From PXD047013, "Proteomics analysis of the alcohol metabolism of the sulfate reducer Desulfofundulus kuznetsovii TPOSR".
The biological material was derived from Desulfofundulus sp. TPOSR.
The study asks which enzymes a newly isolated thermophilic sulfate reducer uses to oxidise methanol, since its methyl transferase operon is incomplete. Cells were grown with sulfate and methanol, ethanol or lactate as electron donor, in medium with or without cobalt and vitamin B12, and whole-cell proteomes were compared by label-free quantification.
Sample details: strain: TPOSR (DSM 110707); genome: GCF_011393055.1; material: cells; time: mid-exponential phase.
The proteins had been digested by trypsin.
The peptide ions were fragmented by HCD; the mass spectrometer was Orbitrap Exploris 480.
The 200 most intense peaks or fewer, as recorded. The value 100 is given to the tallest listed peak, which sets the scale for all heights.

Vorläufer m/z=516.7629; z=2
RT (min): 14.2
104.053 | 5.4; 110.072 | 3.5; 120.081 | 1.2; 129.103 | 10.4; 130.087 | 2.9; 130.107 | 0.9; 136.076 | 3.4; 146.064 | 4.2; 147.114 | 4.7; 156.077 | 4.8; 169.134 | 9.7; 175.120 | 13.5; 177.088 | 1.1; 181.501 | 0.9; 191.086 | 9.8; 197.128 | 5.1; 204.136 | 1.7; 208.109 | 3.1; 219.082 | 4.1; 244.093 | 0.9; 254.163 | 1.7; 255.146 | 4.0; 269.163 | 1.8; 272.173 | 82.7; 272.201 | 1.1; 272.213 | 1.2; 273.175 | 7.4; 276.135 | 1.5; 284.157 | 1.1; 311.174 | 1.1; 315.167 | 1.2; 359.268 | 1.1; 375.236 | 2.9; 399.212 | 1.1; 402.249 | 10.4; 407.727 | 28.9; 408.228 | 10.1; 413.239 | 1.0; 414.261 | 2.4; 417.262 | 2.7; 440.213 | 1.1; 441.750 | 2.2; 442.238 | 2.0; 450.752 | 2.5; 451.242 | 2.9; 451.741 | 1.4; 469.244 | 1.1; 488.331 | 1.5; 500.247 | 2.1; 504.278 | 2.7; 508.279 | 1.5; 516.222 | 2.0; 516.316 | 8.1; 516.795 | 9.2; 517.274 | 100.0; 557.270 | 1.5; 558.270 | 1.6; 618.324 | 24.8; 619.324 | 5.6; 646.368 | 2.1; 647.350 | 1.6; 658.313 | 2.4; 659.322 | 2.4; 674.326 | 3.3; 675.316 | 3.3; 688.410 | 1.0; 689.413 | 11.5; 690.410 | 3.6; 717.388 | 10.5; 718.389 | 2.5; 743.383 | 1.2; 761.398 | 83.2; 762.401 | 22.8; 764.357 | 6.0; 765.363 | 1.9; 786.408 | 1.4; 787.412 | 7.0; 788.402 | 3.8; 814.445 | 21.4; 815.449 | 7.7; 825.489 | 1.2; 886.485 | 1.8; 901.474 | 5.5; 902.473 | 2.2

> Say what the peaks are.
104.053 is immonium M; 175.120 is y1; 191.086 is a2; 219.082 is b2; 311.174 is PVN internal; 375.236 is y3; 399.212 is y7-NH3 2+; 407.727 is y7 2+; 408.228 is y7 2+ M+1; 440.213 is PVNE internal; 442.238 is y8-H2O 2+; 451.242 is y8 2+; 451.741 is y8 2+ M+1; 504.278 is y4; 618.324 is y5; 619.324 is y5 M+1; 717.388 is y6; 718.389 is y6 M+1; 814.445 is y7; 815.449 is y7 M+1; 901.474 is y8; 902.473 is y8 M+1

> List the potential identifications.
* MSPVNEVTR, probability 99%

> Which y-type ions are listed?
y1, y3, y4, y5, y6, y7 and y8.

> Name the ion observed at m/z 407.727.
The peak at m/z 407.727 belongs to y7 2+, i.e. the last 7 residues (PVNEVTR), charge 2+.